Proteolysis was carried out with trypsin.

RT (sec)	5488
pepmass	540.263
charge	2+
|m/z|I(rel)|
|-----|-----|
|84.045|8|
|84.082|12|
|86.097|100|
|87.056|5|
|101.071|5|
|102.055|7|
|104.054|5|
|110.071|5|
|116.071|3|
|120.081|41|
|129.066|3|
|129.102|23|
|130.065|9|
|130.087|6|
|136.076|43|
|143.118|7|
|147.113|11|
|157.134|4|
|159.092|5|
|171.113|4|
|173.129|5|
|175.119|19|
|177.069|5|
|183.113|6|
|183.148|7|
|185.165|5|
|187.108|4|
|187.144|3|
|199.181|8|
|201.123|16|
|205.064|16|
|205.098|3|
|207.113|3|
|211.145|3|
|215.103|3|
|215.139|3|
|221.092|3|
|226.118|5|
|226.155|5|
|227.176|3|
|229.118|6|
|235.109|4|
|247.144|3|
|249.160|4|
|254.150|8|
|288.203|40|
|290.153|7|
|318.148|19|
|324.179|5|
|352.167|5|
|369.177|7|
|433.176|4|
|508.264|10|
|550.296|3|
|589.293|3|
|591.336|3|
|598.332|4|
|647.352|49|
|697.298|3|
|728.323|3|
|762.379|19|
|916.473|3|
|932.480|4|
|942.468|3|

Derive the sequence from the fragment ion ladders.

Charge 2+ and m/z 540.263 put the neutral mass of the precursor at 1078.511 Da.

y series, read from the C-terminus, beginning at water plus a proton (19.018):
y1 175.119: +156.101 = R
y2 288.203: +113.084 = L/I
y4 550.296: +262.093 = a mass that would fit D + F, or M + M
y5 647.352: +97.056 = P
y6 762.379: +115.027 = D
y8 932.480: +170.101 = a mass that would fit A + V, or G + L/I
From the last y ion to the whole peptide (MH+): 147.04 = M(+15.99)

b series, reading in from the N-terminus, initial value a proton (1.007):
b2 205.064: +204.057 = a mass that would fit G + M(+15.99)
b3 318.148: +113.084 = L/I
b4 433.176: +115.028 = D

Joining the ladders at b 205.064 and y 932.480: 57.02 = G

Together the steps give M(ox)GLDP{262.093}LR, with each open stretch written as its mass. L is written for L/I.

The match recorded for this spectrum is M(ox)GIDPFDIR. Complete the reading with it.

FD weighs 262.095, for the gap of 262.093.
The peptide's calculated mass is 1078.512 Da.

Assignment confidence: very strong
Ions assigned: immonium L/I (86.097) | immonium M (104.054) | immonium F (120.081) | int(GI-CO) (143.118) | int(GI) (171.113) | y1 (175.119) | a2 (177.069) | int(ID-CO) (201.123) | b2 (205.064) | int(ID) (229.118) | b3-CH4SO (254.150) | y2 (288.203) | a3 (290.153) | b3 (318.148) | y5^2+ (324.179) | b4-CH4SO (369.177) | b4 (433.176) | prec-CH4SO^2+ (508.264) | y4 (550.296) | y5 (647.352) | b7-CH4SO (728.323) | y6 (762.379) | y8 (932.480)